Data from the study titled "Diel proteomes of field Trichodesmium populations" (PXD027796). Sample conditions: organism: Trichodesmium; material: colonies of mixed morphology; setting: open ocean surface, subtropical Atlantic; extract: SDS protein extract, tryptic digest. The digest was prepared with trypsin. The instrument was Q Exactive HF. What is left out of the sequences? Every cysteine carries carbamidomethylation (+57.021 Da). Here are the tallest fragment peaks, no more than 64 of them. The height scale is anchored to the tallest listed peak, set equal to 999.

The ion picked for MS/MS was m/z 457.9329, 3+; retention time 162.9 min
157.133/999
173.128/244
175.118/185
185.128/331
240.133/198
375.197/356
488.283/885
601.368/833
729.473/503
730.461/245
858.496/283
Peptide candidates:
* ALESLEKLLAER [99%]
Mods: none | Chemical formula: C60H106N16O20 | Monoisotopic mass: 1370.7769 Da | Backbone bonds with an ion: 6 of 11 | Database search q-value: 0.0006 | Neutral mass: 1370.777 Da
Ions assigned: 157.133 (a2); 488.283 (y4); 601.368 (y5); 375.197 (y3); 185.128 (b2); 858.496 (y7); 175.118 (y1)